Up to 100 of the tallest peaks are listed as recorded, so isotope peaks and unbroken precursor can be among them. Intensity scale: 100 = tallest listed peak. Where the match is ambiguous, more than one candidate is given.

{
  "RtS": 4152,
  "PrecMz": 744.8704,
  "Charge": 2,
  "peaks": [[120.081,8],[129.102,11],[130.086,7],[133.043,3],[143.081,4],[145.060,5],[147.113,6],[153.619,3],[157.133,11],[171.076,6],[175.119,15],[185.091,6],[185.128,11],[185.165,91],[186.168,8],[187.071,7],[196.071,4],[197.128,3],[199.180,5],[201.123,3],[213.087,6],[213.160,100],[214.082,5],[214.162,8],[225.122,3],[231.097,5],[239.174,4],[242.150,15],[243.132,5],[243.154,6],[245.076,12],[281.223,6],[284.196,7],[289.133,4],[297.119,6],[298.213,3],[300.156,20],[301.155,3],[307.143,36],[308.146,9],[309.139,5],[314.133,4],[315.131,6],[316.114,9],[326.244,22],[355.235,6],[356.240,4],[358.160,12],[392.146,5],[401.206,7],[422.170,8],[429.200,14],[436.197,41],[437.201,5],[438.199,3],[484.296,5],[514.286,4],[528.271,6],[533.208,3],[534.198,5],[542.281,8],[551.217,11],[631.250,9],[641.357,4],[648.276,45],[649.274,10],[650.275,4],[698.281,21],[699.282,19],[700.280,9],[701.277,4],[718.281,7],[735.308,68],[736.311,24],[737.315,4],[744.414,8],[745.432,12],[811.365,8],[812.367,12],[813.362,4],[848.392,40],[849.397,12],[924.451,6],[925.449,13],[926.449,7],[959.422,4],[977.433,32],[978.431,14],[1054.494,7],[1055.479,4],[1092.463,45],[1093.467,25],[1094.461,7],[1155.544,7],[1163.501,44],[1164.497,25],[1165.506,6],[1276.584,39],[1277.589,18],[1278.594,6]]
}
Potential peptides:
  IVLADEISPDTC(cam)R	0.99
Modifications: carbamidomethylation on C12 | Elemental formula: C62H105N17O23S | Intensity explained: 70% | Bond coverage: 9 of 12 | Order taken from the database: I1-V2, P9-D10, T11-C12
Peak annotations:
175.119 y1
436.197 y3
648.276 y5
735.308 y6
848.392 y7
977.433 y8
1092.463 y9
1163.501 y10
1276.584 y11
213.160 b2
326.244 b3
533.208 y4-18
534.198 y4-17
631.250 y5-17
718.281 y6-17
959.422 y8-18
185.165 a2
157.133 LA-28 internal
185.091 SP internal
185.128 LA internal
187.071 AD internal
201.123 IS internal
213.087 PD internal
225.122 EI-18 internal
243.132 EI internal
245.076 DE internal
284.196 VLA internal
300.156 LAD internal
314.133 PDT internal
316.114 ADE internal
358.160 DEI internal
429.200 LADE internal
133.043 imm C(cam)
186.168 a2 M+1
214.162 b2 M+1
437.201 y3 M+1
649.274 y5 M+1
650.275 y5 M+2
736.311 y6 M+1
737.315 y6 M+2
849.397 y7 M+1
978.431 y8 M+1
1093.467 y9 M+1
1094.461 y9 M+2
1164.497 y10 M+1
1165.506 y10 M+2
1277.589 y11 M+1
1278.594 y11 M+2

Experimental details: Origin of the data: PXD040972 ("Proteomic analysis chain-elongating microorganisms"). Sample details: organism: Clostridium kluyveri-dominated enrichment culture; material: cell pellet; medium: mineral medium. Digested with trypsin. The spectra come from Q Exactive, and fragmentation was by HCD.